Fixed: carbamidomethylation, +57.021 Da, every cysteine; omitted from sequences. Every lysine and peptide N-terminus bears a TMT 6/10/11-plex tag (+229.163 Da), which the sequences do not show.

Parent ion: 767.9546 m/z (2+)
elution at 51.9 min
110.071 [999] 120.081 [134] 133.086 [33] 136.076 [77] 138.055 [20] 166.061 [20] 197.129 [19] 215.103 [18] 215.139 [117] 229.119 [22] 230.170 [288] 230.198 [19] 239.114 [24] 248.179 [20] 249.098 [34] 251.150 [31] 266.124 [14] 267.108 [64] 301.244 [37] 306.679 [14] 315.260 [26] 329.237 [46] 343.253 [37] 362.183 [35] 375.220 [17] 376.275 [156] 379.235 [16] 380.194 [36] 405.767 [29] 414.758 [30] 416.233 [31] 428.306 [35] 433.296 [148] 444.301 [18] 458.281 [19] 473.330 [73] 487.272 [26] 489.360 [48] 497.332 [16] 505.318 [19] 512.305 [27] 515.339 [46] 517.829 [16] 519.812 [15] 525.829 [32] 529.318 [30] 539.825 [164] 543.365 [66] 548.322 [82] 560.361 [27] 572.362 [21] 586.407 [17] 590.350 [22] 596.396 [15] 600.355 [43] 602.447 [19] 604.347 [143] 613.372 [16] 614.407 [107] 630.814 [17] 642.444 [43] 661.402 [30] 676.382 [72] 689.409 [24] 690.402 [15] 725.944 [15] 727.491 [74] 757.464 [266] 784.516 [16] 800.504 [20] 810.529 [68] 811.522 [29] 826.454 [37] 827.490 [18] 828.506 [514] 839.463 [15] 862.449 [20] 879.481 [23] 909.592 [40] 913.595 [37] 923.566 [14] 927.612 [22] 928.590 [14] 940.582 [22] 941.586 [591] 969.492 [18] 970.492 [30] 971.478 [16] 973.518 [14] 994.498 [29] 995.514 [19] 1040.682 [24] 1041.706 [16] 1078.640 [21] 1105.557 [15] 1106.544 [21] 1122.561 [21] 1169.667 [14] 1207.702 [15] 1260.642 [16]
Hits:
- ITVVDALHEIPV (prob. 99%)
Formula: C68[13C]4H120N15[15N]O20
Theoretical neutral mass: 1533.8969 Da
Bonds covered: 10 of 11
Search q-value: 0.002
Protein match: Insulin-like growth factor-binding protein 7 (IGFBP7, Q16270)
Precursor neutral mass: 1533.895 Da
Termini: one end was not made by the enzyme
Stretches of unproven order: P11-V12
Labelled peaks:
mz,ion
110.071,immonium H
197.129,y2-H2O
215.103,VD internal
215.139,y2
230.170,intact tag
239.114,HE-CO internal
249.098,HE-H2O internal
251.150,LH internal
267.108,HE internal
315.260,a1
343.253,b1
362.183,LHE-H2O internal
380.194,LHE internal
444.301,b2
539.825,b8^2
543.365,b3
604.347,b9^2
642.444,b4
757.464,b5
800.504,a6
828.506,b6
913.595,a7
941.586,b7
1078.640,b8

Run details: Sampled organism(s): Homo sapiens. Recorded for this sample: material: vitreous humor. Digestion was done with trypsin. Data were collected with HCD fragmentation on Orbitrap Exploris 480.